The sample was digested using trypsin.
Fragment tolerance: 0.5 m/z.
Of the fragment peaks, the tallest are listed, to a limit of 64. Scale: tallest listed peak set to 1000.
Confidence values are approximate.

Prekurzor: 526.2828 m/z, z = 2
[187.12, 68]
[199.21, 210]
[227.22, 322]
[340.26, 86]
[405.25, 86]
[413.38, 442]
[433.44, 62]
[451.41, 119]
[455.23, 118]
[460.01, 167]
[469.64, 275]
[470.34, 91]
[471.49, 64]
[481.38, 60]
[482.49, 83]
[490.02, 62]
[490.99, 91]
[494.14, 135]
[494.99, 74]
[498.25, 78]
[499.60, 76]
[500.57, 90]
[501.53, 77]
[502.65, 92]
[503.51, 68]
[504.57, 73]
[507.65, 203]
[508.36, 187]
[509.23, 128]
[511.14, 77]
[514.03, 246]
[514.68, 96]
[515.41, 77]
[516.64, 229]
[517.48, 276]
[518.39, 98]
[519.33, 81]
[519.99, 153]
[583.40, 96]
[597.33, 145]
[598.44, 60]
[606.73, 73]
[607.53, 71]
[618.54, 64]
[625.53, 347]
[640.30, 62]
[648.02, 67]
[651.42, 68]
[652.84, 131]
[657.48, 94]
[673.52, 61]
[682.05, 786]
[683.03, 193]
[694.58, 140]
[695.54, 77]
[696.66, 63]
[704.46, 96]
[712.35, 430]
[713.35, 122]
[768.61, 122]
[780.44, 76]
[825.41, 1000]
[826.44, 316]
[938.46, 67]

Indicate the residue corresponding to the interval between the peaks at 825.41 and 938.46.
The observed gap, 113.05, agrees with the residue mass of leucine or isoleucine (L/I), 113.08.

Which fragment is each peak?
597.33 y4, 712.35 y5, 825.41 y6, 413.38 y6^2+, 938.46 y7, 227.22 b2, 340.26 b3, 455.23 b4, 583.40 b5, 199.21 a2, 517.48 p-H2O^2+, 598.44 y4 isotope, 713.35 y5 isotope, 826.44 y6 isotope

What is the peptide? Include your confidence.
1) ILLDQFM(ox)R (confident, 99%)